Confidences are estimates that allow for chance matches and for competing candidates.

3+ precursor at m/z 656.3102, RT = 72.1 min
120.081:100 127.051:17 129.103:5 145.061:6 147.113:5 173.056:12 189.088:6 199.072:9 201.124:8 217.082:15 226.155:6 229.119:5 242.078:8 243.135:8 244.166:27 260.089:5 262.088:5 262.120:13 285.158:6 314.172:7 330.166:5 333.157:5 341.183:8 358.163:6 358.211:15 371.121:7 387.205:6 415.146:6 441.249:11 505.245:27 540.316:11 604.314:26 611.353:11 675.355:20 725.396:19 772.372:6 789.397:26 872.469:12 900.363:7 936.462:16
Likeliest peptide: GDSETDLEALFNAVM[Oxidation]NPK, very strong, 99%
Molecular formula: C83H131N21O32S
Error: +5.0 ppm
Bonds covered: 10 of 17
Measured neutral mass: 1965.909 Da
Order not shown by the fragments: G1-D2, E4-L10
Peaks accounted for: [(147.113, "y1"), (244.166, "y2"), (358.211, "y3"), (505.245, "y4"), (604.314, "y5"), (675.355, "y6"), (789.397, "y7"), (936.462, "y8"), (173.056, "b2"), (260.089, "b3"), (129.103, "y1-H2O"), (226.155, "y2-H2O"), (341.183, "y3-NH3"), (441.249, "y4-CH4SO"), (540.316, "y5-CH4SO"), (611.353, "y6-CH4SO"), (725.396, "y7-CH4SO"), (772.372, "y7-NH3"), (872.469, "y8-CH4SO"), (242.078, "b3-H2O"), (371.121, "b4-H2O"), (900.363, "b9-H2O"), (145.061, "a2"), (189.088, "internal SE-CO"), (199.072, "internal SE-H2O"), (201.124, "internal DL-CO"), (217.082, "internal SE"), (229.119, "internal DL"), (243.135, "internal LE"), (262.088, "internal M[Oxidation]N"), (262.120, "internal FN"), (285.158, "internal NAV"), (314.172, "internal LEA"), (330.166, "internal TDL"), (333.157, "internal FNA"), (358.163, "internal DLE"), (120.081, "immonium F")]

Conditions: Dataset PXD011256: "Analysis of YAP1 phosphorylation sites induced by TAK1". The sample derives from Homo sapiens. Sample conditions: strain: HEK293T; material: cells; genotype: Flag-YAP with HA-TAK1 kinase-dead overexpression; extract: anti-Flag immunoprecipitate (YAP). Protease for the digest: trypsin. Instrument: LTQ Orbitrap Elite, HCD.